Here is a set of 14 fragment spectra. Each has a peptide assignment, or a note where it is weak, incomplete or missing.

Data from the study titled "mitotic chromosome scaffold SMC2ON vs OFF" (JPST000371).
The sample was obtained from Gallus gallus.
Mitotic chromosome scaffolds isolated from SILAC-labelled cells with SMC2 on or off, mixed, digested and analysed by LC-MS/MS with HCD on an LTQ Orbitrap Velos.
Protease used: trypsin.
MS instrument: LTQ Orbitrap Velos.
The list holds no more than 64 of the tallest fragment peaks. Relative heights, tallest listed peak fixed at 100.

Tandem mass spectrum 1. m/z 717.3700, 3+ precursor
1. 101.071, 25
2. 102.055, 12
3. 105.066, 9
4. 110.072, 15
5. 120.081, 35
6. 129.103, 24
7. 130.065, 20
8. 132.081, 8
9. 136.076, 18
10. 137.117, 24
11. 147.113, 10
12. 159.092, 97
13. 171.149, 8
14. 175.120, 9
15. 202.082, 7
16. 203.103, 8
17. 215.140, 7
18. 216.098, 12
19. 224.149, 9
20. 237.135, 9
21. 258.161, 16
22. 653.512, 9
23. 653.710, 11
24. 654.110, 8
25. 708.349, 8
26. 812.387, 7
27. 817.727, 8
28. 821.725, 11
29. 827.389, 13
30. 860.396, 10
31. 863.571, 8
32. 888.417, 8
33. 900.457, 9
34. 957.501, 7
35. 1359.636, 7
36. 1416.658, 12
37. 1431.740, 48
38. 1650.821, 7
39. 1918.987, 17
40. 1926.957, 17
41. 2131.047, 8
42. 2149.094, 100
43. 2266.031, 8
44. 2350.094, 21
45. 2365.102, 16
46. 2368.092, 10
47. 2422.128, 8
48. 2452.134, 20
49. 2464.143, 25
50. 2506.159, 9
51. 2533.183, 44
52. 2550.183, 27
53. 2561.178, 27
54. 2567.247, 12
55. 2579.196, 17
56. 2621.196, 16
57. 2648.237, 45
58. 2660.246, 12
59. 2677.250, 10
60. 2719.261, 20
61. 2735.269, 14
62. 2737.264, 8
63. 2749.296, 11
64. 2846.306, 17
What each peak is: none
Putative peptide: no confident match

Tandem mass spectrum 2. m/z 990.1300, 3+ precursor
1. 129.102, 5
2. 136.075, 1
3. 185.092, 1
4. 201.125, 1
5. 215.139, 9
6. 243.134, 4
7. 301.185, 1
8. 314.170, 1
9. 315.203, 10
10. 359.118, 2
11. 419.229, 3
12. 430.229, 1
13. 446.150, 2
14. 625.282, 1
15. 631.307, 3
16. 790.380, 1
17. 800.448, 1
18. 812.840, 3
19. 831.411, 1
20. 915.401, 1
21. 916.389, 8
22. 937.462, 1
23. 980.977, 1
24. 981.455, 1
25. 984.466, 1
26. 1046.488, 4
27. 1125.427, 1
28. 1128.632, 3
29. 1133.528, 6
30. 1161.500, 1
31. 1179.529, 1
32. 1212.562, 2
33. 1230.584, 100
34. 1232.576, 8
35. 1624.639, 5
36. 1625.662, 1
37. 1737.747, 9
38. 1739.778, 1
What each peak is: y3 +PAK at 315.203 | y4 +D at 430.229 | y10 at 1046.488 | y11 +S at 1133.528 | y12 +P at 1230.584 | b2 +EL at 243.134 | b3 +A at 314.170 | b13 at 1179.529 | b18(2+) at 812.840 | b19 +L at 1737.747 | y1-H2O at 129.102 | y2-NH3 at 201.125 | y12-H2O at 1212.562 | b8-H2O at 790.380 | b14-NH3(2+) at 625.282 | a2 at 215.139 | internal-PS at 185.092 | internal-AGDD at 359.118
Putative peptide: ELASVNGHAGGDASAGDDLPSGTEDITDPAK at M+1 (prob. 0.90)
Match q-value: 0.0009

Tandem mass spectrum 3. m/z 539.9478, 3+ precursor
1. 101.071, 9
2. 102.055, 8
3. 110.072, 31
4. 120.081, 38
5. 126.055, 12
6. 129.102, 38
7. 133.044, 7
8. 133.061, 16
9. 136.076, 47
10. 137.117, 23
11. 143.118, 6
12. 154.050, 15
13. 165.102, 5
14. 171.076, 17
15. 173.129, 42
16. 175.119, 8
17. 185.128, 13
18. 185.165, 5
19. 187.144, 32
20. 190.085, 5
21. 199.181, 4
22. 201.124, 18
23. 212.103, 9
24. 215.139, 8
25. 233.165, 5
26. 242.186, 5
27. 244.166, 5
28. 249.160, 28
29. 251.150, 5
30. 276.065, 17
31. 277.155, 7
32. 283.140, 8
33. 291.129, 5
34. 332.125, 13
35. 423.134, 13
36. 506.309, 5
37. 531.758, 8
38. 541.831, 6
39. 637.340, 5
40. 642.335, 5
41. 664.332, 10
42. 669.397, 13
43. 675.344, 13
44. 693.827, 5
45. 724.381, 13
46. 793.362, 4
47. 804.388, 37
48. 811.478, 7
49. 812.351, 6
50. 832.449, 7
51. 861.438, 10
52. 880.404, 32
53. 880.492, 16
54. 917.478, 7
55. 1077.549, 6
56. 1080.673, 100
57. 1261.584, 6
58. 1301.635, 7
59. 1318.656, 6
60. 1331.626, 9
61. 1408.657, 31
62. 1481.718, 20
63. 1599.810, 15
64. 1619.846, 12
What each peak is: y1 +R[Label:13C(6)15N(4)] at 185.128 | y4 +HLA at 506.309 | y6 +SM at 724.381 | y7 +H at 861.438 | y11 at 1318.656 | y12 +Y at 1481.718 | y11-NH3 at 1301.635 | Q immonium at 101.071 | H immonium at 110.072 | Y immonium at 136.076
Putative peptide: K[Label:13C(6)15N(2)]YQDITHSMHLAR[Label:13C(6)15N(4)] (prob. 0.85); anything else (prob. 0.15)
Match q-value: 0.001

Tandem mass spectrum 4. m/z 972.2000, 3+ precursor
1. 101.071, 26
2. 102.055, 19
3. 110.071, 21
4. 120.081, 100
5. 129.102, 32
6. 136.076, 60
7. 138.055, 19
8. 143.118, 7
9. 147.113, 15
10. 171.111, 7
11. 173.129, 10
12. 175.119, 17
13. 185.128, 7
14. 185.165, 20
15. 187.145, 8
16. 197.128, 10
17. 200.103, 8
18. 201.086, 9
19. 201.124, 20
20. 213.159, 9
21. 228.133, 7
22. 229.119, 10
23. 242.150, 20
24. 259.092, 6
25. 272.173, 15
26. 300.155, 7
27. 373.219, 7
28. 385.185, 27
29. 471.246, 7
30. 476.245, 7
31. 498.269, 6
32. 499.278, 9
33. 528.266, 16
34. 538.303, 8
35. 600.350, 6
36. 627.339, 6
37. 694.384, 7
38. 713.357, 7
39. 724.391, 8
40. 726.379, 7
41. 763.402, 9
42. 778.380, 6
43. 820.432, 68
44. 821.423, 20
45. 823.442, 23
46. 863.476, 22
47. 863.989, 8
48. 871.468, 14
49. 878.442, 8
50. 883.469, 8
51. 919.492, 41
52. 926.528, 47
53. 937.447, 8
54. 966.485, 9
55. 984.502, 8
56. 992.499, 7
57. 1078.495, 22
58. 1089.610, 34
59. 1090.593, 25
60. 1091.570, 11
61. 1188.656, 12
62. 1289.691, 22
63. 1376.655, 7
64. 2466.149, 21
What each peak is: y1 +R at 175.119 | y2 +P at 272.173 | y3 +T at 373.219 | y5 +VQ at 600.350 | y6 +Y at 763.402 | y7 +G at 820.432 | y8 +V at 919.492 | y10 +GI at 1089.610 | y11 +V at 1188.656 | b2 +EV at 229.119 | b5 +VEA at 528.266 | b6 +V at 627.339 | b8-H2O at 823.442 | a1 at 102.055 | a2 at 201.124 | internal-VEA at 300.155 | Q immonium at 101.071 | Y immonium at 136.076
Putative peptide: EVVEAVTIVETPPM[Oxidation]VIVGIVGYVQTPR at M+3 (prob. 0.90)
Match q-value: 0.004

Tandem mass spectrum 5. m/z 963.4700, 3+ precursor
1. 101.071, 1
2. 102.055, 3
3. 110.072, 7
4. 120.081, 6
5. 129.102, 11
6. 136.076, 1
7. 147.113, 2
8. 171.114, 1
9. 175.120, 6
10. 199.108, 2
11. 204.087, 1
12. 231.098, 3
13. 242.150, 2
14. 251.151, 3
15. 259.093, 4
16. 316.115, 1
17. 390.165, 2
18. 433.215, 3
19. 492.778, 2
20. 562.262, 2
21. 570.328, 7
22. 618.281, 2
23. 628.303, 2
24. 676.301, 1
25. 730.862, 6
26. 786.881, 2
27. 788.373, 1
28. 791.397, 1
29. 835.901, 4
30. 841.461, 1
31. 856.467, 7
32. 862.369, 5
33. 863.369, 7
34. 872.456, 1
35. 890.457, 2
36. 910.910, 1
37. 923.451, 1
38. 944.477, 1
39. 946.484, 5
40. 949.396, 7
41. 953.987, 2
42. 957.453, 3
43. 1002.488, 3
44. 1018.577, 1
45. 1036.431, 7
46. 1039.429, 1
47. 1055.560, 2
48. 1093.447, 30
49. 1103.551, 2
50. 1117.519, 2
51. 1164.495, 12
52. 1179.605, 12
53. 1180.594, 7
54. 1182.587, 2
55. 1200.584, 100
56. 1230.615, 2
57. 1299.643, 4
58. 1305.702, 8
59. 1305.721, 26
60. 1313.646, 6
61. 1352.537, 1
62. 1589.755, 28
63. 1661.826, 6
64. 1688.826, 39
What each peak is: y5 at 628.303 | y9 at 1002.488 | y10 +T at 1103.551 | y11 +P at 1200.584 | y12 +V at 1299.643 | b9 at 1117.519 | b10 +L at 1230.615 | b12(2+) +TE at 730.862 | b13 +E at 1589.755 | b14 +V at 1688.826 | y11-H2O at 1182.587 | b11-H2O at 1313.646 | b13-NH3(2+) at 786.881 | b14-H2O(2+) at 835.901 | prec-H2O(3+) at 957.453 | internal-PT-CO at 171.114 | internal-PT at 199.108 | internal-TE at 231.098 | internal-EE at 259.093 | Q immonium at 101.071 | E immonium at 102.055
Putative peptide: K[Label:13C(6)15N(2)]K[Label:13C(6)15N(2)]QAEEEEELTEEVPTSSTVENTEK[Label:13C(6)15N(2)] (prob. 0.90)
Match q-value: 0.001

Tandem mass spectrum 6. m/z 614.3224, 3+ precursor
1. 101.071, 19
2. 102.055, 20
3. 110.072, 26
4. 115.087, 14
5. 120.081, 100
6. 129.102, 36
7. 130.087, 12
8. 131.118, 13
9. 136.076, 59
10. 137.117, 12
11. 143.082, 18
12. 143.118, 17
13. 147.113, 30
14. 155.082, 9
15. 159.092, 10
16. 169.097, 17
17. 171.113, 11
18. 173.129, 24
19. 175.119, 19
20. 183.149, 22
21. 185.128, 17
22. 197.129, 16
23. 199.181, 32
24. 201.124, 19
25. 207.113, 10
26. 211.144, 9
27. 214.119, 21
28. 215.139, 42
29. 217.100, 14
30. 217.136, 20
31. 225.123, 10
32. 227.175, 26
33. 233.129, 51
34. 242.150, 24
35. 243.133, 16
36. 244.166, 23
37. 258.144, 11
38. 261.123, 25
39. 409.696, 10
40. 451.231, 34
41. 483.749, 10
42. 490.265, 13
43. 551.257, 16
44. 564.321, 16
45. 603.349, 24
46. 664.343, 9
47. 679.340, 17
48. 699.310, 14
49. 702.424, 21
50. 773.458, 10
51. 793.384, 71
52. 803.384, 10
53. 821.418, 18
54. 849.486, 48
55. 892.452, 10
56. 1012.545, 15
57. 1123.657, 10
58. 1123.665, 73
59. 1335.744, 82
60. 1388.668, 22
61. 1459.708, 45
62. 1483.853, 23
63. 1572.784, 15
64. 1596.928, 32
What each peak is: y1 +K at 147.113 | y8 at 821.418 | y1-H2O at 129.102 | y1-NH3 at 130.087 | y2-NH3 at 201.124 | a2 at 217.136 | Y immonium at 136.076
Putative peptide: MISISNYPLSAALTC[Carbamidomethyl]AK at M+1 (prob. 0.50); anything else (prob. 0.50)

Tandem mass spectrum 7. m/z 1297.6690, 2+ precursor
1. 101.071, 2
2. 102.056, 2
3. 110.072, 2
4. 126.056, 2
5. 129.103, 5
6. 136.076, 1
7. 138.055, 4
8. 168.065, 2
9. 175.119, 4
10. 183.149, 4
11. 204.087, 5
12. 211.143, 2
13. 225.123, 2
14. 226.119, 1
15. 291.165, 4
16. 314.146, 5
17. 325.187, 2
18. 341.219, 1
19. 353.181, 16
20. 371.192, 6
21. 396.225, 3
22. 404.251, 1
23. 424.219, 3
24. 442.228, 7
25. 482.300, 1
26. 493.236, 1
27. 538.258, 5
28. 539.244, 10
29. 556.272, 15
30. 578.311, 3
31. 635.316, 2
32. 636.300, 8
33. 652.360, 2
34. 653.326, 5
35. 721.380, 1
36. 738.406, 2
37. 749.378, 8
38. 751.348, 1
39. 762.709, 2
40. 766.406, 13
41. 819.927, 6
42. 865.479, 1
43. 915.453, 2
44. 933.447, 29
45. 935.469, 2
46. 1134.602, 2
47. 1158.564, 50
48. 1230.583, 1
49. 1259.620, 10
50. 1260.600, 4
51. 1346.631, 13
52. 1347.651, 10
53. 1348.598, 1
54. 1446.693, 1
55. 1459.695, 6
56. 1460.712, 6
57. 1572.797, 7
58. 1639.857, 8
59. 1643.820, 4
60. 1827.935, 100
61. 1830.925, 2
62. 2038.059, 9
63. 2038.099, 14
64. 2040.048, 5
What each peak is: y3 +GSK at 291.165 | y4 +L at 404.251 | y6 +SS at 578.311 | y9 +PEE at 933.447 | y11 +PQ at 1158.564 | y12 +T at 1259.620 | y13 +S at 1346.631 | y15 +LL at 1572.797 | y16 +A at 1643.820 | y18 +PS at 1827.935 | y20 +PL at 2038.059 | b3 +ELQ at 371.192 | b4 +A at 442.228 | b5 +N at 556.272 | b6 +P at 653.326 | b7 +L at 766.406 | b11 at 1134.602 | y1-H2O at 129.103 | y9-H2O at 915.453 | b2-H2O at 225.123 | b3-H2O at 353.181 | b4-H2O at 424.219 | b5-H2O at 538.258 | b5-NH3 at 539.244 | b6-H2O at 635.316 | b6-NH3 at 636.300 | b7-NH3 at 749.378 | a1 at 102.056 | internal-PL-CO at 183.149 | internal-PL at 211.143 | internal-PQ at 226.119 | internal-QAN at 314.146 | internal-NPL at 325.187 | internal-ANPL at 396.225 | Q immonium at 101.071
Putative peptide: ELQANPLPSALLSTPQPEESSLGSK at M+1 (prob. 0.99)
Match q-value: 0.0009

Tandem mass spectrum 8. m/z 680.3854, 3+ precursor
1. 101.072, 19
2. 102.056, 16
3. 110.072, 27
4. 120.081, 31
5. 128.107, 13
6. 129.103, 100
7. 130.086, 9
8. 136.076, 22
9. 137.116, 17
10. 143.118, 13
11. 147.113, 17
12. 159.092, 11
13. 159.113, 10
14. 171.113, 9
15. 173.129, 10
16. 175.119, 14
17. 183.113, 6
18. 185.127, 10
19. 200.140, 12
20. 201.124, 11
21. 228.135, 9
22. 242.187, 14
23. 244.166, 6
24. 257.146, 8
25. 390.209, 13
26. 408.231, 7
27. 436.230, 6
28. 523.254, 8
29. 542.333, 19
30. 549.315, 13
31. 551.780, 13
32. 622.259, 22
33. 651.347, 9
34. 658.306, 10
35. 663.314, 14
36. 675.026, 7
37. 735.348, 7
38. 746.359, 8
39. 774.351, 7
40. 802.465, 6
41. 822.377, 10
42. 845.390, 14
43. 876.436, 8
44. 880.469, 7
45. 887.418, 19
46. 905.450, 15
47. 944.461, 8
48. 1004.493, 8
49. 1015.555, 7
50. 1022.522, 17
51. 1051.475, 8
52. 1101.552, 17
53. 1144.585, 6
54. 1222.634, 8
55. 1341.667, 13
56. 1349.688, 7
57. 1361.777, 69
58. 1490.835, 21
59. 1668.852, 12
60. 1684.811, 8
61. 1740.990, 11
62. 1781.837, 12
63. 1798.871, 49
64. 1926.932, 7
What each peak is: y1 +R[Label:13C(6)15N(4)] at 185.127 | y4 +PLF at 542.333 | y9 at 1015.555 | y10 +E at 1144.585 | y13 +PLK[Label:13C(6)15N(2)] at 1490.835 | y14(2+) +L at 802.465 | y15 +H at 1740.990 | b2 +VA at 171.113 | b4 +QH at 436.230 | b5 +L at 549.315 | a2 at 143.118 | Q immonium at 101.072 | E immonium at 102.056 | H immonium at 110.072 | F immonium at 120.081
Putative peptide: VAQHLPLK[Label:13C(6)15N(2)]EGSTEVPLFR[Label:13C(6)15N(4)] (prob. 0.90)
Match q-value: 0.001

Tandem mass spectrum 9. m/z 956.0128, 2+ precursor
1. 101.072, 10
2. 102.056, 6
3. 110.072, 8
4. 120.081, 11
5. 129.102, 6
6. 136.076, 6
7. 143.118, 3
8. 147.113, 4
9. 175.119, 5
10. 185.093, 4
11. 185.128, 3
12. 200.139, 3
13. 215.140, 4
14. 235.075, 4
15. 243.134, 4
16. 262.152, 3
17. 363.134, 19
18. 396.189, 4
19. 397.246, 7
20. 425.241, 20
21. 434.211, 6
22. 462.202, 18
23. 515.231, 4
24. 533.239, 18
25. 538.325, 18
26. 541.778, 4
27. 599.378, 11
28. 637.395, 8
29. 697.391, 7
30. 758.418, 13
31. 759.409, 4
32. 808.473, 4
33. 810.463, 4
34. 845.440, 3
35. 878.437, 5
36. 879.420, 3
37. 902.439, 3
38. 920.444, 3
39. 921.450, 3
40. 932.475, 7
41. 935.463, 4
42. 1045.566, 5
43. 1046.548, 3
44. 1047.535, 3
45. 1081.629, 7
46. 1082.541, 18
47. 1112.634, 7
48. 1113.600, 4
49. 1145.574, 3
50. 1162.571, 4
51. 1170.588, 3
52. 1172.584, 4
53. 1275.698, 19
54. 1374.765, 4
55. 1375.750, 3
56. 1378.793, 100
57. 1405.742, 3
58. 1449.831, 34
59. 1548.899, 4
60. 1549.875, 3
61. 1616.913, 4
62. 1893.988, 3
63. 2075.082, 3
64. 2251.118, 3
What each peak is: y1 +R[Label:13C(6)15N(4)] at 185.128 | y7 at 697.391 | y11 at 1081.629 | y14 +PSL at 1378.793 | y15 +A at 1449.831 | y16 +V at 1548.899 | b2 +M[Oxidation]S at 235.075 | b3 +Q at 363.134 | b4 +V at 462.202 | b5 +A at 533.239 | b5-H2O at 515.231 | internal-PS at 185.093 | Q immonium at 101.072 | E immonium at 102.056
Putative peptide: M[Oxidation]SQVAPSLSALIGEVVGAR[Label:13C(6)15N(4)] (prob. 0.90)
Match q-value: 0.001

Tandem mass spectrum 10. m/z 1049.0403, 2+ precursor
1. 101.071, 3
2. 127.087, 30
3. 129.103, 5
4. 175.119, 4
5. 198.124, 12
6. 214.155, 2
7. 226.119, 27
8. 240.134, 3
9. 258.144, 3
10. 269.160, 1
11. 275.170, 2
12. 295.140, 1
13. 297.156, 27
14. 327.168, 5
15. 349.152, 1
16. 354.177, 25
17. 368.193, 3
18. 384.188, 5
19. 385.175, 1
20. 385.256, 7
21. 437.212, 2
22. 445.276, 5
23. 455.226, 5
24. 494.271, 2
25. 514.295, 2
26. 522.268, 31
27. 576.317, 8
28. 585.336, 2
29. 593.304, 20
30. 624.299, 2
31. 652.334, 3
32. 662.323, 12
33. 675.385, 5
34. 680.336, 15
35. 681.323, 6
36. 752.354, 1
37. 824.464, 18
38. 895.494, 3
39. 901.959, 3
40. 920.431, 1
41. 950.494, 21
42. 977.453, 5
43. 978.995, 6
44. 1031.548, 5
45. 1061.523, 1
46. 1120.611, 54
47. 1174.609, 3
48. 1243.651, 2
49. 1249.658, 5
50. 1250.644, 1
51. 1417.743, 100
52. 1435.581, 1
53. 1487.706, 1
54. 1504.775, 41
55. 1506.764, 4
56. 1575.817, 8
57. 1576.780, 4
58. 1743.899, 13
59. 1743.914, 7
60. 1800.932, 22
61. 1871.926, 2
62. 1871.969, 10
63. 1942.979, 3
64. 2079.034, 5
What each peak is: y1 +R at 175.119 | y3 +PL at 385.256 | y4 +E at 514.295 | y5 +A at 585.336 | y8 +PAA at 824.464 | y9 +A at 895.494 | y11 +PQ at 1120.611 | y12 +E at 1249.658 | y14 +PA at 1417.743 | y15 +S at 1504.775 | y16 +A at 1575.817 | y18 +PA at 1743.899 | y19 +G at 1800.932 | y20 +A at 1871.969 | y21 +A at 1942.979 | b2 +[Carbamidomethyl]-PA at 226.119 | b3 +A at 297.156 | b4 +G at 354.177 | b6 +PA at 522.268 | b7 +A at 593.304 | b8 +S at 680.336 | y13-NH3(2+) at 652.334 | b8-H2O at 662.323 | a1 at 127.087 | a2 at 198.124 | a3 at 269.160 | a6 at 494.271 | internal-PAA at 240.134 | internal-PAAS at 327.168 | internal-QAPA at 368.193 | internal-SPAE at 385.175 | Q immonium at 101.071
Putative peptide: [Carbamidomethyl]-PAAGPAASPAEPQAPAAAEPLR (prob. 0.90)
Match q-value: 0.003

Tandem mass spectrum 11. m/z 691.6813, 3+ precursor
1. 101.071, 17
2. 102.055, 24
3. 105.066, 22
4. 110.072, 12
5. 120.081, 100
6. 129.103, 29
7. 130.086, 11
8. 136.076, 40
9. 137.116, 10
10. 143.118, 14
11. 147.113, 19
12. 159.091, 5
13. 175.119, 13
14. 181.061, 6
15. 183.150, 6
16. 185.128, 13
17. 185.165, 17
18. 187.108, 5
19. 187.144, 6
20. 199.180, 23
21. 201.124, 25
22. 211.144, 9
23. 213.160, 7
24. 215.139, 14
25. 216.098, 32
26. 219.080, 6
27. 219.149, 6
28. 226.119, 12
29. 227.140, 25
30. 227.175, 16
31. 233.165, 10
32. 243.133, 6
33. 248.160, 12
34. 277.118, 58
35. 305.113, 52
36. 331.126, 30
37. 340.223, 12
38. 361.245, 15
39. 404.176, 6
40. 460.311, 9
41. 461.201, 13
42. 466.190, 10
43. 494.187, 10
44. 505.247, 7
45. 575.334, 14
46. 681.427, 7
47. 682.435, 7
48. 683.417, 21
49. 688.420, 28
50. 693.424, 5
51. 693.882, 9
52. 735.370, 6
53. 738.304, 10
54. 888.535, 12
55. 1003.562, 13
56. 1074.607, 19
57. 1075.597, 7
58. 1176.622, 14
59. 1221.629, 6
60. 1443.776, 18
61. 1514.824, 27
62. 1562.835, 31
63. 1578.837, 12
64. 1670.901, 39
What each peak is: y1 +K at 147.113 | y2 +T at 248.160 | y3 +L at 361.245 | y4 +V at 460.311 | y5 +D at 575.334 | y6 +L at 688.420 | y8 +SL at 888.535 | y9 +D at 1003.562 | y10 +A at 1074.607 | y11 +M[Oxidation] at 1221.629 | y14 +PFL at 1578.837 | b2 +SQ at 216.098 | b3 +D at 331.126 | b4 +Y at 494.187 | b6 +PF at 738.304 | y1-H2O at 129.103 | y1-NH3 at 130.086 | a4 at 466.190 | internal-PFLM[Oxidation] at 505.247 | Q immonium at 101.071 | F immonium at 120.081 | Y immonium at 136.076
Putative peptide: SQDYPFLM[Oxidation]ADSLLDVLTK at M+1 (prob. 0.99)
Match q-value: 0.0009

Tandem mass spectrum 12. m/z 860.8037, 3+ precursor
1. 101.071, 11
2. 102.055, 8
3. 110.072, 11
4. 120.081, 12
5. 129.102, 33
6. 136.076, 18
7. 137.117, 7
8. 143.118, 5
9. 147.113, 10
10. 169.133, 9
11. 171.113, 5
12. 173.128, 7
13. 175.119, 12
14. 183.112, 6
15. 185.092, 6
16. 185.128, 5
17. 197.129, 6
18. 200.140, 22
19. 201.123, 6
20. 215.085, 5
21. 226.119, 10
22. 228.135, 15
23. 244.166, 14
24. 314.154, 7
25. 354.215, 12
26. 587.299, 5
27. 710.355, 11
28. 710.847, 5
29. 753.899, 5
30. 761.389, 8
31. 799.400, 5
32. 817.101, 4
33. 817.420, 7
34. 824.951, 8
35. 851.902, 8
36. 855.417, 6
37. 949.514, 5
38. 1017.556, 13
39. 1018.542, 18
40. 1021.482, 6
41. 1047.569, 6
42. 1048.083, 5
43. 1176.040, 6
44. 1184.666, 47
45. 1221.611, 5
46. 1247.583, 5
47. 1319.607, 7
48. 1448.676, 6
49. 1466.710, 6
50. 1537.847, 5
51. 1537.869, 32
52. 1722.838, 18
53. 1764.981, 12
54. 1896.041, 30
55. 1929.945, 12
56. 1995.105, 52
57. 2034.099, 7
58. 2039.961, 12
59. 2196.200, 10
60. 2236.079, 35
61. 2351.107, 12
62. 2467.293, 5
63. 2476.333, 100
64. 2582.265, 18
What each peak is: y1 +R at 175.119 | y12 at 1184.666 | y15 +PQK at 1537.869 | y17 +VQ at 1764.981 | y18 +M at 1896.041 | y19 +V at 1995.105 | b2 +LN at 228.135 | y16-NH3(2+) at 824.951 | b8-NH3 at 799.400 | a2 at 200.140 | internal-PQK at 354.215 | Q immonium at 101.071
Putative peptide: LNGTTVVMVQPQKPSPTVAGTVISR (prob. 0.85); anything else (prob. 0.15)

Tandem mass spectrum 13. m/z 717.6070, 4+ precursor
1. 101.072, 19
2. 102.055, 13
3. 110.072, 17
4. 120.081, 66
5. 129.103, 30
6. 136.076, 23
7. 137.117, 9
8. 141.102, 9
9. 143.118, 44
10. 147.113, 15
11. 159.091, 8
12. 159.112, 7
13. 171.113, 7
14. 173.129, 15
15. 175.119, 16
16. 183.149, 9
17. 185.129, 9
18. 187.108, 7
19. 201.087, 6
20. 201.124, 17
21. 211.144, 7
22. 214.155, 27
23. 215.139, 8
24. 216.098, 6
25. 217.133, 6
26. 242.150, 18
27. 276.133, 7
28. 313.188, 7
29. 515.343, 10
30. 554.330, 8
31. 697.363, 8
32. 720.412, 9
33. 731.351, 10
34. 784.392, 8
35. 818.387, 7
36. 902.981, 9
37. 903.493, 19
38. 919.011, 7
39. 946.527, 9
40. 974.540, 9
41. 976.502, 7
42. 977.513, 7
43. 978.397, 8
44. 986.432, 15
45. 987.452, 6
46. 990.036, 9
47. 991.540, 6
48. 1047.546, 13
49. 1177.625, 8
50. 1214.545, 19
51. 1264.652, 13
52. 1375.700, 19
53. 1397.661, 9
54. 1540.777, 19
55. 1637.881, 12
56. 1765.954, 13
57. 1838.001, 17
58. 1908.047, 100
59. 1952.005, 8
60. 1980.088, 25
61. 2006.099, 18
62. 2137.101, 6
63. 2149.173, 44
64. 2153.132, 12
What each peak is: y1 +R[Label:13C(6)15N(4)] at 185.129 | y4 +PK[Label:13C(6)15N(2)]P at 515.343 | y8 at 903.493 | y9 +A at 974.540 | y13(2+) at 697.363 | y14 +F at 1540.777 | b9 at 986.432 | b11 +VE at 1214.545 | y13-H2O at 1375.700 | internal-GFA at 276.133 | Q immonium at 101.072 | E immonium at 102.055 | F immonium at 120.081
Putative peptide: K[Label:13C(6)15N(2)]AAFDQDSDVEIFQSGFASETAPK[Label:13C(6)15N(2)]PR[Label:13C(6)15N(4)] (prob. 0.90)
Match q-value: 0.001

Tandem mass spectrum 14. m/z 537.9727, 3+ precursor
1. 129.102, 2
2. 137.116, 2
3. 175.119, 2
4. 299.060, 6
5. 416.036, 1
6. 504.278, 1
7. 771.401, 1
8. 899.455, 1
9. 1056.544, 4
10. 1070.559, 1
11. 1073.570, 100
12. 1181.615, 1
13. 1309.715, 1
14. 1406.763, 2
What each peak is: none
Putative peptide: no reliable match